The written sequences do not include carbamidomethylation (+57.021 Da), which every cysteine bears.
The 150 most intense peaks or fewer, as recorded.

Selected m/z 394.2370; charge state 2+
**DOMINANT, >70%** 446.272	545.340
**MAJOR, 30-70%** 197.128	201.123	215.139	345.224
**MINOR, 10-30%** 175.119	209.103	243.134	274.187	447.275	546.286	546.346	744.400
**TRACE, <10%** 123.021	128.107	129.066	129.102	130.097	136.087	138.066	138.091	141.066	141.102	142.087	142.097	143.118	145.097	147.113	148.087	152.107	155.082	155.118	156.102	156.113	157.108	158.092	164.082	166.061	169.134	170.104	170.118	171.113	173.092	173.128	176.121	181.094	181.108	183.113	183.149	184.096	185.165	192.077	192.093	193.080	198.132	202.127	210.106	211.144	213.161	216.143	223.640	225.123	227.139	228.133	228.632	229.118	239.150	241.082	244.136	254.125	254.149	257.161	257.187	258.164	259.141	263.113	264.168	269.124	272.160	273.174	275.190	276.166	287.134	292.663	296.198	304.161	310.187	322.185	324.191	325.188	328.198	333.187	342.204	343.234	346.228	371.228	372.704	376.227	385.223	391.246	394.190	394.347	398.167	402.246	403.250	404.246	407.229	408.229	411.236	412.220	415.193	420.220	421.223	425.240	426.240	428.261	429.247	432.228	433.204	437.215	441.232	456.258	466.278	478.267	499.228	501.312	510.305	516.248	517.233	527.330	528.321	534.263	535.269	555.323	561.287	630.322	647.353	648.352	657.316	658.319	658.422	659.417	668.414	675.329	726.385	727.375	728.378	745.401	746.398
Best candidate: EIVTAVR 0.99
Modified residues: none
Theoretical neutral mass: 786.4600 Da
Backbone bonds with an ion: 6 of 6
Neutral mass: 786.459 Da
Order not fixed by the main ion series: none
Identified fragments: 143.118 int AV-CO, 145.097 int TA-CO, 155.082 int TA-H2O, 157.108 y1-H2O, 158.092 y1-NH3, 171.113 int AV, 173.092 int TA, 173.128 int VT-CO, 175.119 y1, 176.121 y1 13C, 183.113 int VT-H2O, 185.165 int IV-CO, 201.123 int VT, 202.127 int VT 13C, 213.161 int IV, 215.139 a2, 216.143 a2 13C, 223.640 y4^2, 225.123 b2-H2O, 243.134 b2, 244.136 b2 13C, 254.149 int VTA-H2O, 257.161 y2-NH3, 258.164 y2-NH3 13C, 264.168 y5-H2O^2, 272.160 int VTA, 273.174 y5^2, 274.187 y2, 275.190 y2 13C, 324.191 b3-H2O, 328.198 y3-NH3, 342.204 b3, 345.224 y3, 346.228 y3 13C, 371.228 int VTAV, 425.240 b4-H2O, 426.240 b4-H2O 13C, 428.261 y4-H2O, 429.247 y4-NH3, 446.272 y4, 447.275 y4 13C, 527.330 y5-H2O, 545.340 y5, 546.346 y5 13C, 658.422 y6

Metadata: The enzyme used for digestion was trypsin. Mass spectrometer: Q Exactive HF. Fragmentation method: HCD.